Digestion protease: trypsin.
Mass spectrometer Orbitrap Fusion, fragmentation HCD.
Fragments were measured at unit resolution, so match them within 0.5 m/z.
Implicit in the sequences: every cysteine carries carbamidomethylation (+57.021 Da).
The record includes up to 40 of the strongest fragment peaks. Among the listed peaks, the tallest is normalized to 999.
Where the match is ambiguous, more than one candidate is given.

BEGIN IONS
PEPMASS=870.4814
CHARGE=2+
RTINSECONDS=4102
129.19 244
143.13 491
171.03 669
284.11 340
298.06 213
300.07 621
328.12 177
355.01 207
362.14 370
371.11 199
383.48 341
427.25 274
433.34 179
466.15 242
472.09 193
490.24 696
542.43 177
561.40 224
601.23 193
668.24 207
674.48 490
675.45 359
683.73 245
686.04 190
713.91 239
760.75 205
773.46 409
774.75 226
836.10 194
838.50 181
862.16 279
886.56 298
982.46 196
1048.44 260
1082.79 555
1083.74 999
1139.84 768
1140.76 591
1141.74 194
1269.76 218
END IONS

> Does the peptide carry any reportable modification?
No modifications to list.

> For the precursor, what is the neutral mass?
1738.948 Da, the result of (m/z minus 1.00728) times 2.

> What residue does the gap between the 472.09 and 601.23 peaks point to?
Gap: 129.14 | Match: glutamate (E) | Residue mass: 129.04

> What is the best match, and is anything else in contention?
- AVEATEGPVLVLAGAGTGK, 0.99

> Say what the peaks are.
y13 at 1139.84 | y6 at 490.24 | b2 at 171.03 | b3 at 300.07 | y13 M+1 at 1140.76 | y12 at 1082.79 | a2 at 143.13 | y8 at 674.48 | y9 at 773.46 | y4 at 362.14 | y10 at 886.56 | b11-H2O at 1048.44 | y1-H2O at 129.19 | y7 at 561.40 | b4 at 371.11 | b5 at 472.09 | b6 at 601.23 | y5 at 433.34

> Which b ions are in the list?
b2, b3, b4, b5 and b6.